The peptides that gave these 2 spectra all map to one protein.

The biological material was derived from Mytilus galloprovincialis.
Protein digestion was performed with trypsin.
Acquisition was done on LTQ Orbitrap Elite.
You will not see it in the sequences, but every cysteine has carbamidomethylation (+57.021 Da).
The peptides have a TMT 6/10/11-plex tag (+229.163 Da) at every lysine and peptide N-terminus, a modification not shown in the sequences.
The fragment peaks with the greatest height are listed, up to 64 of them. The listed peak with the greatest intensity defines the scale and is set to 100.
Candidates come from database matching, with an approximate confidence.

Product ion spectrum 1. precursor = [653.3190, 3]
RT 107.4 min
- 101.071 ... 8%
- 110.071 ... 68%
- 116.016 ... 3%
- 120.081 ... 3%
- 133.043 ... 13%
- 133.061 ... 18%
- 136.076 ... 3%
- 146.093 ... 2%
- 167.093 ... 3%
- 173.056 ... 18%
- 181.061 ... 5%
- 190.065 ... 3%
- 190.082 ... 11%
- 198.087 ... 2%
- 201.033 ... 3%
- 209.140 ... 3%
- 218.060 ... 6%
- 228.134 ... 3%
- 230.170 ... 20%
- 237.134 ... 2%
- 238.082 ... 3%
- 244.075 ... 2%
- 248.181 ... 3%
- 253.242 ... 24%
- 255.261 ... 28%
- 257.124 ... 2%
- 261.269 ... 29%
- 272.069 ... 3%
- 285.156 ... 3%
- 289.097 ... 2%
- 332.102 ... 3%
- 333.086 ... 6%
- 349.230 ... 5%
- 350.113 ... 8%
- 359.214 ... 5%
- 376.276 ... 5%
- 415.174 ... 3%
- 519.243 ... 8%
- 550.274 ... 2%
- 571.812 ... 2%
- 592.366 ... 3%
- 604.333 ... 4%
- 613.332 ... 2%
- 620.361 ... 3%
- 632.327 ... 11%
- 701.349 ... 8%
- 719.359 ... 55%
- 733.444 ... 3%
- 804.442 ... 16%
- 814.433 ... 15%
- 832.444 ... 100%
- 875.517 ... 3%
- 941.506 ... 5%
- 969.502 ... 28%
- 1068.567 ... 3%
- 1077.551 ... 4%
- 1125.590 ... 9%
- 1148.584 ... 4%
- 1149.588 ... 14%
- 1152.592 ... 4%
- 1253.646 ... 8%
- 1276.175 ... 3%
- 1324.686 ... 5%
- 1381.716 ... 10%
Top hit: ECISIHVGQAGVQCGN
Assignment confidence: high
Labelled peaks: 101.071: Q immonium, 110.071: H immonium, 133.043: C(cam) immonium, 133.061: y1, 173.056: y2-NH3, 190.065: int(CG-CO), 190.082: y2, 209.140: int(HV-CO), 218.060: int(CG), 228.134: int(VQ), 230.170: tag ion, 237.134: int(HV), 257.124: int(GQA), 285.156: int(VGQ), 289.097: int(QC), 332.102: y3-H2O, 333.086: y3-NH3, 350.113: y3, 359.214: b1, 519.243: b2, 604.333: a3, 632.327: b3, 701.349: b4-H2O, 719.359: b4, 814.433: b5-H2O, 832.444: b5, 941.506: a6, 969.502: b6, 1068.567: b7, 1125.590: b8, 1253.646: b9, 1324.686: b10, 1381.716: b11

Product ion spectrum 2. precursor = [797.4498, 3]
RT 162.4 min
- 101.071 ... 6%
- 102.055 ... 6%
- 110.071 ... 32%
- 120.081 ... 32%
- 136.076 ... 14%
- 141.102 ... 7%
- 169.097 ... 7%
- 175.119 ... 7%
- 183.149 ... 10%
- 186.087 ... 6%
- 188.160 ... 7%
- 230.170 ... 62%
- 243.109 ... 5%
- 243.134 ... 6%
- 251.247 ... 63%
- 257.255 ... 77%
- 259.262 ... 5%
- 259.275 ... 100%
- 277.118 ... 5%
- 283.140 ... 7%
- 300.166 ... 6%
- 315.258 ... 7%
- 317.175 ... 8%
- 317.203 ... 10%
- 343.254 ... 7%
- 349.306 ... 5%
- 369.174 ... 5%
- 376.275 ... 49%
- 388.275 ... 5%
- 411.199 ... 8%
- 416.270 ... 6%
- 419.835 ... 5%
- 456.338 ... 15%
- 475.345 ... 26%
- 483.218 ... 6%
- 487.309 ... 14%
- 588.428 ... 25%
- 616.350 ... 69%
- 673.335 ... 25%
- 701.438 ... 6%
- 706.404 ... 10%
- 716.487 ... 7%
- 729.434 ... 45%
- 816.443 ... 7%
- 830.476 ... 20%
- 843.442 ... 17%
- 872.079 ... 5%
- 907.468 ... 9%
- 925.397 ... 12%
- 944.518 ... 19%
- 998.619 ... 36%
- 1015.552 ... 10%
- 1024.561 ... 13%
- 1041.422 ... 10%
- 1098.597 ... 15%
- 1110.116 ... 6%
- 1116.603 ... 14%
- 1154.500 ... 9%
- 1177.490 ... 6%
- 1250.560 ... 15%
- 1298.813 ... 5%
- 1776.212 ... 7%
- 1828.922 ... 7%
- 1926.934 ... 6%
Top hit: SVAEITNATFEPANQLVK
Assignment confidence: high
Labelled peaks: 101.071: Q immonium, 102.055: E immonium, 120.081: F immonium, 230.170: tag ion, 283.140: int(PAN), 317.203: b1, 376.275: y1, 388.275: a2, 411.199: int(PANQ), 416.270: b2, 475.345: y2, 487.309: b3, 588.428: y3, 616.350: b4, 701.438: a5, 716.487: y4, 729.434: b5, 830.476: b6, 944.518: b7, 998.619: y7, 1015.552: b8, 1098.597: b9-H2O, 1116.603: b9

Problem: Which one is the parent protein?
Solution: Uncharacterized protein (MGAL_10B059494, A0A8B6EB88).

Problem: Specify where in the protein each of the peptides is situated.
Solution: ECISIHVGQAGVQCGN (3-18), SVAEITNATFEPANQLVK (244-261).

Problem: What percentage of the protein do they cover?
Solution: 10% (34 of 333 residues).